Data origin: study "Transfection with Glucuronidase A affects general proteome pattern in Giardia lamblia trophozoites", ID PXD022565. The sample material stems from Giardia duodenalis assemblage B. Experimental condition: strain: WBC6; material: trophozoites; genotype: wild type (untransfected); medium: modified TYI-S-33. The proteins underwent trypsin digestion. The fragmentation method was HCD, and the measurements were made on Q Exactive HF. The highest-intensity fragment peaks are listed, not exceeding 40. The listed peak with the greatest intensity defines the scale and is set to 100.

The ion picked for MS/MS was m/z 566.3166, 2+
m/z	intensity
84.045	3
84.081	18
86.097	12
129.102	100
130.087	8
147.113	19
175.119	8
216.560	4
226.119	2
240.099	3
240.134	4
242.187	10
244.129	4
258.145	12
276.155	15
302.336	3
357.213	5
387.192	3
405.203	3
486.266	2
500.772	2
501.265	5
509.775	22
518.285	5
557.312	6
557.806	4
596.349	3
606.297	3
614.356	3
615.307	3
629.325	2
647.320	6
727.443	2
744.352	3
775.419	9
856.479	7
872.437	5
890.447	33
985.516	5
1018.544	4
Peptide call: LKDKELEEK
Posterior probability: 99%
Modified residues: none
Precursor error: +0.3 ppm
Matched intensity: 88%
Cleavages seen: 8 of 8
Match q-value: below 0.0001
Neutral mass: 1130.619 Da
Order taken from the database: none
Peaks accounted for: 147.113 y_1, 276.155 y_2, 405.203 y_3, 518.285 y_4, 647.320 y_5, 775.419 y_6, 890.447 y_7, 1018.544 y_8, 509.775 y_8^2+, 242.187 b_2, 357.213 b_3, 614.356 b_5, 856.479 b_7, 985.516 b_8, 129.102 y_1-18, 130.087 y_1-17, 258.145 y_2-18, 387.192 y_3-18, 872.437 y_7-18, 500.772 y_8-18^2+, 557.312 p-18^2+, 557.806 p-17^2+, 244.129 int KD, 501.265 int KDKE, 84.045 E-18 immonium, 84.081 K-17 immonium, 86.097 L/I immonium